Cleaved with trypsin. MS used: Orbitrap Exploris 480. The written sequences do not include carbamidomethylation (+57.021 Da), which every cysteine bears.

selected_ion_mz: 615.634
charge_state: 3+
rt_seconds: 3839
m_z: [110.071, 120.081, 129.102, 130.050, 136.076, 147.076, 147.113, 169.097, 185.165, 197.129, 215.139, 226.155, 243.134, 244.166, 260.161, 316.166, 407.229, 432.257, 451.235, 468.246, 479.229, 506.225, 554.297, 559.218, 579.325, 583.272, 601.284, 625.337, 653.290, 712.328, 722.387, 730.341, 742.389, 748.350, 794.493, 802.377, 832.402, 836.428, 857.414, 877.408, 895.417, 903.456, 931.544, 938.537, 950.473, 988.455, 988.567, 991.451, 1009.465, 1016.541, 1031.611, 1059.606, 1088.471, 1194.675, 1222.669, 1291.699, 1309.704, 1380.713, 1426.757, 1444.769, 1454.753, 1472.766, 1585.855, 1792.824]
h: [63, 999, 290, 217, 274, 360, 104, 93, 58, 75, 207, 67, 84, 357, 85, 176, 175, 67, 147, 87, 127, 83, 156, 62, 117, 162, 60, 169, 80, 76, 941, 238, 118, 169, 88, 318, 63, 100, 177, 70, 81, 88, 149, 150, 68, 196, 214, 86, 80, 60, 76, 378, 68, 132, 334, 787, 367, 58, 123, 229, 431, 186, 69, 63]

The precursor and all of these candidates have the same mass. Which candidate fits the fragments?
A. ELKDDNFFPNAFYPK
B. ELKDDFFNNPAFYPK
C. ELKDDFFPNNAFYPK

ELKDDFFNNPAFYPK (B). b and y ions with a match: 9 for A, 13 for B and 10 for C.

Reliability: secure
Peak identities: 120.081 is immonium F, 722.387 is y6, 244.166 is y2, 129.102 is y1-H2O, 136.076 is immonium Y, 730.341 is b6-H2O, 215.139 is a2, 316.166 is int PAF, 407.229 is y3, 625.337 is y5, 748.350 is b6, 583.272 is b5-H2O, 554.297 is y4, 479.229 is int PAFY, 147.113 is y1, 836.428 is y7, 468.246 is b4-H2O, 991.451 is b8-H2O, 243.134 is b2, 506.225 is int KDDF, 895.417 is b7, 1009.465 is b8, 877.408 is b7-H2O, 950.473 is y8, 226.155 is y2-H2O, 601.284 is b5